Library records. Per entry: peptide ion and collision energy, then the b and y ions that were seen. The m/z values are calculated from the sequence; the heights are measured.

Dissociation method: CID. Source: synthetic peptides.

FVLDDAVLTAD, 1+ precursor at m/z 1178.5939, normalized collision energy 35
475.26 71 b4
518.28 18 y5
589.32 36 y6
590.28 54 b5
661.32 125 b6
760.39 571 b7
873.47 749 b8
932.46 250 y9
974.52 678 b9
1045.56 999 b10

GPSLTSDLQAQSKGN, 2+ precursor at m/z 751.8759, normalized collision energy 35
242.11 60 b3
318.18 140 y3
355.20 70 b4
366.69 20 y7++
405.21 589 y4
423.23 20 y8++
456.25 160 b5
480.74 20 y9++
524.26 20 y10++
533.27 280 y5
543.28 130 b6
574.78 50 y11++
604.30 999 y6
631.32 320 y12++
657.34 190 b13++
658.30 350 b7
674.84 80 y13++
685.85 420 b14++
723.37 150 y14++
732.36 360 y7
771.39 280 b8
845.45 500 y8
899.45 609 b9
960.47 390 y9
970.48 360 b10
1047.51 859 y10
1098.54 619 b11
1148.55 719 y11
1185.57 270 b12
1261.64 140 y12
1313.67 90 b13
1348.67 50 y13
1370.69 30 b14

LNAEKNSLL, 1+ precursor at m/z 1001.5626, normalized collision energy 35
299.17 10 b3
428.21 100 b4
556.31 110 b5
574.36 140 y5
670.35 190 b6
703.40 60 y6
757.38 210 b7
774.44 90 y7
870.47 999 b8
888.48 40 y8